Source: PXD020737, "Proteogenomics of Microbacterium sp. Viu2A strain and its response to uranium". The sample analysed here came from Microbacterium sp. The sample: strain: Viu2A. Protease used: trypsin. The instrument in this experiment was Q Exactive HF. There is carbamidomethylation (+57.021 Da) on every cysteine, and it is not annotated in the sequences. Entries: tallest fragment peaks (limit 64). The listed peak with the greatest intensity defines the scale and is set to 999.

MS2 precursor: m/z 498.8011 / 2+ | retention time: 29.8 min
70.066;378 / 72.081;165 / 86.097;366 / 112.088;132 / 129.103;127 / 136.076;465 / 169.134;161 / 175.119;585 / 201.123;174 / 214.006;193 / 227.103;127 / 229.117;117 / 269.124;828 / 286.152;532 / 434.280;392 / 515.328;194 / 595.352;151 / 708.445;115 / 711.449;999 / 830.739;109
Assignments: 70.066 (immonium P) | 72.081 (immonium V) | 86.097 (immonium L/I) | 112.088 (immonium R-NH3) | 175.119 (y1+) | 269.124 (b2-NH3+) | 286.152 (b2+) | 434.280 (y7++) | 515.328 (y4+) | 595.352 (b5+) | 708.445 (b6+) | 711.449 (y6+)
Proposed sequence: ERPVLLNR (near certain)
Modifications: none | Molecular formula: C43H77N15O12 | Mass error: +0.0 ppm | Share of listed intensity explained: 77% | Cleavages seen: 6 of 7 | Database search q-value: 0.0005 | Residues the ladder does not order: P3-V4